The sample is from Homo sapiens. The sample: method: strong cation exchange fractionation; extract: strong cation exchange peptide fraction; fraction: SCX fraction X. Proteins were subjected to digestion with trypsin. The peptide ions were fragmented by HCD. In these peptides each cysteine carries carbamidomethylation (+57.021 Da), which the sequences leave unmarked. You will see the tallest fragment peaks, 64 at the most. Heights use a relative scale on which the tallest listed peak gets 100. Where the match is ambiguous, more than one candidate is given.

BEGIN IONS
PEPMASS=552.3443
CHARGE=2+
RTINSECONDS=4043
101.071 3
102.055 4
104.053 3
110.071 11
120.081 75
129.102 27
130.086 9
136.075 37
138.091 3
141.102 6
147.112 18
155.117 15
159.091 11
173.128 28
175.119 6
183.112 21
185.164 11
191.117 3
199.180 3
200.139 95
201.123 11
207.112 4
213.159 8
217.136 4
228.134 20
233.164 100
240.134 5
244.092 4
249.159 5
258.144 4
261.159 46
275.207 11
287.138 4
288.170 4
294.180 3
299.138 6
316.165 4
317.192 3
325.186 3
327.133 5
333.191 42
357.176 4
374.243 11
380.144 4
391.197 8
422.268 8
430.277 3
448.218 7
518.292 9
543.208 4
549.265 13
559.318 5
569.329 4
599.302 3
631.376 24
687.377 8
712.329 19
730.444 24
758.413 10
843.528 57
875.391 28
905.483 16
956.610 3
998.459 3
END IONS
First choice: FILVLNEKK [99%]
Molecular formula: C53H90N12O13 | Calculated monoisotopic mass: 1102.6750 Da | Bond coverage: 7 of 8 | Protein's organism: Homo sapiens | Order not fixed by the main ion series: N6-E7
Labelled peaks: 102.055 (E immonium); 120.081 (F immonium); 129.102 (y1-H2O); 130.086 (y1-NH3); 147.112 (y1); 185.164 (int(LV-CO)); 200.139 (int(LN-CO)); 213.159 (int(LV)); 228.134 (int(LN)); 233.164 (a2); 240.134 (int(EK-H2O)); 244.092 (int(NE)); 258.144 (int(EK)); 261.159 (b2); 275.207 (y2); 357.176 (int(LNE)); 374.243 (b3); 422.268 (y7 2+); 518.292 (y4); 631.376 (y5); 730.444 (y6); 843.528 (y7); 956.610 (y8)